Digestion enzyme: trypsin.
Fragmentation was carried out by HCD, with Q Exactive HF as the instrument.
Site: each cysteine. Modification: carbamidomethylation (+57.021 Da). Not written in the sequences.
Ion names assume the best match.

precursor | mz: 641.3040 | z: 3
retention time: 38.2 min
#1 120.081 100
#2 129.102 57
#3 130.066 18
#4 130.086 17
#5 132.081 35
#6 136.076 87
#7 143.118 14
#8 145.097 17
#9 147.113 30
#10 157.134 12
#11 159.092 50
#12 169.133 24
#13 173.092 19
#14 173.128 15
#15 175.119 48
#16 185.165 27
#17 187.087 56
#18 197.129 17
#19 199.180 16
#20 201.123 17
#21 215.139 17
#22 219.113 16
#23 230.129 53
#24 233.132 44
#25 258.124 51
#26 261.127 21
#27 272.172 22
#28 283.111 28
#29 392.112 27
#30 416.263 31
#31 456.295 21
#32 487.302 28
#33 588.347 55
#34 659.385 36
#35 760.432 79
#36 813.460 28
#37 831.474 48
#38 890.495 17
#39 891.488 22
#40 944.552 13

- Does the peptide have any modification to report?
  Yes. Modification entry: oxidation on M8.

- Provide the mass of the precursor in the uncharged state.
  Applying (m/z − 1.00728) × 3 yields 1920.890 Da.

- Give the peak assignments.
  {"159.092": "immonium W", "175.119": "y1", "230.129": "a2", "258.124": "b2", "392.112": "int DEM[+15.9949]", "416.263": "y4", "487.302": "y5", "588.347": "y6", "659.385": "y7", "760.432": "y8", "813.460": "y9-H2O", "831.474": "y9", "944.552": "y10"}

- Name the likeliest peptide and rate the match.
  AWDDVDEM[+15.9949]IATATAAAVR (confidence 0.99)

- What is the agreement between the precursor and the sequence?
  Against the calculated m/z of 641.3035, the error is +0.7 ppm.